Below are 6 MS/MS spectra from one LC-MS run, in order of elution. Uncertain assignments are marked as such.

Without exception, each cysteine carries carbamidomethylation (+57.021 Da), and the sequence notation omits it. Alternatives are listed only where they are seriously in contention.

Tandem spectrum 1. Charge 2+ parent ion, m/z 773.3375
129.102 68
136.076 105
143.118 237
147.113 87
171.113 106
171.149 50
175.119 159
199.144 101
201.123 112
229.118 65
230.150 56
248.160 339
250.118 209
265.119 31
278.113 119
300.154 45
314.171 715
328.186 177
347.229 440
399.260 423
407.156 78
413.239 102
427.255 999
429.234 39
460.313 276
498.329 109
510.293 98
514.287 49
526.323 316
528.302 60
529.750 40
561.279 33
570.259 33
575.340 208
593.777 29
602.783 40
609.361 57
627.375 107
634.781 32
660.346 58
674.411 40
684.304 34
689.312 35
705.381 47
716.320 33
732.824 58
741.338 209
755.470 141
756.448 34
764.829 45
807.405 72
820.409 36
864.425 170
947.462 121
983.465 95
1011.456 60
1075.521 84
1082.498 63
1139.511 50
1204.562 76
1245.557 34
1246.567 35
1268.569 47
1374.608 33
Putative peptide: NYEQM(ox)GPMMMK(me)R (0.60)
Explained peaks: 175.119 [y1], 807.405 [y6], 864.425 [y7], 1011.456 [y8], 1139.511 [y9], 570.259 [y9^2], 1268.569 [y10], 634.781 [y10^2], 716.320 [y11^2], 278.113 [b2], 407.156 [b3], 947.462 [y8-CH4SO], 1075.521 [y9-CH4SO], 1204.562 [y10-CH4SO], 602.783 [y10-CH4SO^2], 250.118 [a2], 741.338 [p-CH4SO^2], 764.829 [p-NH3^2], 136.076 [imm. Y]

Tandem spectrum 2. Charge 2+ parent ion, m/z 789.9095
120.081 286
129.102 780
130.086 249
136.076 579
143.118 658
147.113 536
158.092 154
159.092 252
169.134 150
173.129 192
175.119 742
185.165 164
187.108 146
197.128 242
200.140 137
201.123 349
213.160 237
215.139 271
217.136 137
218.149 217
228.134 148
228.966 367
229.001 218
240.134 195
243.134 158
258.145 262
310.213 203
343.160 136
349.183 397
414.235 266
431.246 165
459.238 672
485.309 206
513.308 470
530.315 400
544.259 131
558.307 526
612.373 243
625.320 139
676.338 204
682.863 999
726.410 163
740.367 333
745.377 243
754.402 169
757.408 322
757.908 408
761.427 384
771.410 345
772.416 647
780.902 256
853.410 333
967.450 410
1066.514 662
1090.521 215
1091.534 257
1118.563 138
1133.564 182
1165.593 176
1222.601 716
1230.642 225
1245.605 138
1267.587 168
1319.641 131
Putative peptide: no confident match

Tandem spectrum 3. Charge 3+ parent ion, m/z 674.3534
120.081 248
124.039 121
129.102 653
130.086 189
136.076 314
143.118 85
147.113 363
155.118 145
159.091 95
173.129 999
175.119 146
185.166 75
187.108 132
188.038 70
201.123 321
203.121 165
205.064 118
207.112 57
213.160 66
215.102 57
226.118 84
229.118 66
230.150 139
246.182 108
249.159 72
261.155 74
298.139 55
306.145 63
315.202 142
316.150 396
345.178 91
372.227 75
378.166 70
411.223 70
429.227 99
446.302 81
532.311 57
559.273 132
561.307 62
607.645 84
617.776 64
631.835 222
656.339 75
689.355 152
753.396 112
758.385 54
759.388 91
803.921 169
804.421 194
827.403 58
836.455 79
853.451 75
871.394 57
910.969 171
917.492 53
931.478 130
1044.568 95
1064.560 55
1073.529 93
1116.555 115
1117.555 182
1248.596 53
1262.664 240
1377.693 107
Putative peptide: SIDVTKDPTEVFK(me)AEAEK (0.50) or SIDVTKDPTEVFKAEAE(me)K (0.15) or SIDVTKDPTEVFKAE(me)AEK (0.15)
Explained peaks (top candidate): 147.113 [y1], 836.455 [y7], 1064.560 [y9], 1262.664 [y11], 631.835 [y11^2], 1377.693 [y12], 689.355 [y12^2], 753.396 [y13^2], 803.921 [y14^2], 853.451 [y15^2], 910.969 [y16^2], 607.645 [y16^3], 201.123 [b2], 316.150 [b3], 759.388 [b7], 129.102 [y1-H2O], 130.086 [y1-NH3], 298.139 [b3-H2O], 173.129 [a2], 187.108 [internal-DV-CO], 215.102 [internal-DV], 229.118 [internal-ID], 230.150 [internal-TK], 345.178 [internal-TKD], 120.081 [imm. F], 804.421 [y14^2 13C]

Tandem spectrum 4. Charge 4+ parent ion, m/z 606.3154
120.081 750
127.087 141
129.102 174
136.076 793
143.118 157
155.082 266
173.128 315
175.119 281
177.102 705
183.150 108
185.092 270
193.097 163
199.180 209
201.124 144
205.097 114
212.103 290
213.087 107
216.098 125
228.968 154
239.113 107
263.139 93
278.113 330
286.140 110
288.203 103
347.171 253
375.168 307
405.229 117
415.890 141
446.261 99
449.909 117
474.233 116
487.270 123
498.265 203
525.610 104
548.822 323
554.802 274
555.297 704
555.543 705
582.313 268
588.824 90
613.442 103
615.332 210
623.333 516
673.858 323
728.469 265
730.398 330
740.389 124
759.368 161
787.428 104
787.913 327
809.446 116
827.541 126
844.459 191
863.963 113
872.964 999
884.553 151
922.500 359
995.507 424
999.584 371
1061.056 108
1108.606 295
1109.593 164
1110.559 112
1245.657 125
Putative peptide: GFPGGYVGLDLTHLGESYIK(me)ER (0.65) or GFPGGYVGLDLTHLGESYIKE(me)R (0.20)
Explained peaks (top candidate): 175.119 [y1], 809.446 [y6], 405.229 [y6^2], 995.507 [y8], 498.265 [y8^2], 1108.606 [y9], 554.802 [y9^2], 1245.657 [y10], 623.333 [y10^2], 415.890 [y10^3], 673.858 [y11^2], 730.398 [y12^2], 487.270 [y12^3], 787.913 [y13^2], 525.610 [y13^3], 844.459 [y14^2], 872.964 [y15^2], 582.313 [y15^3], 922.500 [y16^2], 615.332 [y16^3], 1061.056 [y19^2], 555.297 [y20^4], 205.097 [b2], 863.963 [y15-H2O^2], 177.102 [a2], 127.087 [internal-PG-CO], 155.082 [internal-PG], 212.103 [internal-PGG], 239.113 [internal-TH], 263.139 [internal-YV], 278.113 [internal-GGY], 286.140 [internal-GLD], 375.168 [internal-PGGY], 474.233 [internal-PGGYV], 120.081 [imm. F], 136.076 [imm. Y], 555.543 [y20^4 13C]

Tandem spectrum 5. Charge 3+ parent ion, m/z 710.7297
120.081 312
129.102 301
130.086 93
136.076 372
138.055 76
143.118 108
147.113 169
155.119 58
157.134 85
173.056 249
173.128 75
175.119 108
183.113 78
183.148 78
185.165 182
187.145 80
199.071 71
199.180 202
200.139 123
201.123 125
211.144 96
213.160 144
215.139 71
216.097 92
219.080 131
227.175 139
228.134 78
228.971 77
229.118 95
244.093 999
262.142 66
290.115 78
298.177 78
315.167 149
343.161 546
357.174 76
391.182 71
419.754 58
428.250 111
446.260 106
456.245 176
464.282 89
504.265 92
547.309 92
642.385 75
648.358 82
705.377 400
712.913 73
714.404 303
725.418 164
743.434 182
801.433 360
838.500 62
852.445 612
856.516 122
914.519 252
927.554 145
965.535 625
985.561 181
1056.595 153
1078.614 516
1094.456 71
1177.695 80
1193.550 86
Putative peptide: GK(me)EVTLTIAM(ox)AAISPLIEDK (0.85)
Explained peaks: 147.113 [y1], 262.142 [y2], 391.182 [y3], 504.265 [y4], 714.404 [y6], 801.433 [y7], 914.519 [y8], 985.561 [y9], 1056.595 [y10], 200.139 [b2], 428.250 [b4], 642.385 [b6], 743.434 [b7], 856.516 [b8], 927.554 [b9], 464.282 [b9^2], 129.102 [y1-H2O], 130.086 [y1-NH3], 183.113 [b2-NH3], 725.418 [b7-H2O], 838.500 [b8-H2O], 419.754 [b8-H2O^2], 290.115 [internal-AM(ox)A], 298.177 [internal-ISP]

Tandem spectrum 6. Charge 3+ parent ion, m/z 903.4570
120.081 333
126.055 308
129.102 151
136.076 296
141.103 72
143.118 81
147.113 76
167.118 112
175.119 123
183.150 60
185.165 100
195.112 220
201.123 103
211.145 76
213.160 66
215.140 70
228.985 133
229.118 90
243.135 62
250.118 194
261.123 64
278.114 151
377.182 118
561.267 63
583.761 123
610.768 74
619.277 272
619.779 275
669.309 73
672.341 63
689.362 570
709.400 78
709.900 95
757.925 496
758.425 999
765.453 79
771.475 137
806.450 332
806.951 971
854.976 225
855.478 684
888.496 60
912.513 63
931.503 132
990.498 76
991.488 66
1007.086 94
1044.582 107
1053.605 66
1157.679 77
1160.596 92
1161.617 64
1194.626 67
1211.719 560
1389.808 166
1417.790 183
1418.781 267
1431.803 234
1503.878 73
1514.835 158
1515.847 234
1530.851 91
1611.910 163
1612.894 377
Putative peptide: no reliable match

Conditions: Sample conditions: organism: Metallosphaera javensis and Candidatus Micrarchaeota ARM-1; material: whole cells; treatment: co-culture with symbiont ARM-1. The peptides come from proteins digested with trypsin. MS/MS on Orbitrap Exploris 480, fragmentation by HCD.